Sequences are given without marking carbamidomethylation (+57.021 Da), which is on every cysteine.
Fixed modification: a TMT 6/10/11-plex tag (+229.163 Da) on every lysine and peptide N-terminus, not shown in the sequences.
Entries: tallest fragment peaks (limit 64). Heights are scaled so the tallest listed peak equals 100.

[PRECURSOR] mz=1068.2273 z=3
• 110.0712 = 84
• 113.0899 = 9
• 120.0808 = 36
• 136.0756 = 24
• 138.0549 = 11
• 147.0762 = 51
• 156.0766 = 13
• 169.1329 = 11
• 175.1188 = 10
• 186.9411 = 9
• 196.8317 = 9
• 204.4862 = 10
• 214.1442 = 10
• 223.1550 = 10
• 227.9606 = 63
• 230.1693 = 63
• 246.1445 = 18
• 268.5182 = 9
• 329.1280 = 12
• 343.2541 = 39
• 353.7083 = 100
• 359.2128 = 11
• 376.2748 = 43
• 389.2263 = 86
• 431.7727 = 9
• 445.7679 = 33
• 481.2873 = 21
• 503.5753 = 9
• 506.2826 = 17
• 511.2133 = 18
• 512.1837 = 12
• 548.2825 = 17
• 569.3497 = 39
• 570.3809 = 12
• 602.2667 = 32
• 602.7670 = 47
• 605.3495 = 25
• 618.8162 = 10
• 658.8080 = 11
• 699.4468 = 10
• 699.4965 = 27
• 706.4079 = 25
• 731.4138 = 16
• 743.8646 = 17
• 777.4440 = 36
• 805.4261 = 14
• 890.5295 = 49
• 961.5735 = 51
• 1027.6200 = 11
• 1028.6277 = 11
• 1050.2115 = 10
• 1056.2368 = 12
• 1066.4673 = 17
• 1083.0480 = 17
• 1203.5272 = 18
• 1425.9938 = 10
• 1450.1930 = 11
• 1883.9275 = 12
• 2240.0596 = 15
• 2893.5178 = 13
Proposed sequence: LPEHALAPPSGGDEETPVHIIGLFYSVQ - highly likely
PTMs: only the fixed ones
Formula: C144[13C]4H225N34[15N]O44
Explained intensity: 54%
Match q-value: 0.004
Neutral mass: 3201.660 Da
Specificity: one end was not made by the enzyme
Order not shown by the fragments: P2-E3, P8-S26
Peak annotations:
110.07 → H immonium
120.08 → F immonium
136.08 → Y immonium
147.08 → y1
230.17 → whole tag
246.14 → y2
343.25 → b1
353.71 → b4^2
389.23 → b5^2
445.77 → b6^2
481.29 → b7^2
511.21 → int. PPSGGD
548.28 → int. PEHAL
569.35 → b3
706.41 → b4
777.44 → b5
890.53 → b6
961.57 → b7

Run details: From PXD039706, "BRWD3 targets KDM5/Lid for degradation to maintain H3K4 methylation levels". The sample was sourced from Drosophila melanogaster. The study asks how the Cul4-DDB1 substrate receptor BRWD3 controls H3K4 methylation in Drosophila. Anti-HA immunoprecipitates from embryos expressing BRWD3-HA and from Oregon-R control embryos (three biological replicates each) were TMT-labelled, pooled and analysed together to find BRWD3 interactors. Sample details: material: embryos; time: 18-24 h after egg laying; extract: anti-HA immunoprecipitation; mixed conditions: BRWD3-HA IP and Oregon-R control IP, 3 replicates each. Protease for the digest: trypsin. Acquired on Orbitrap Fusion with HCD.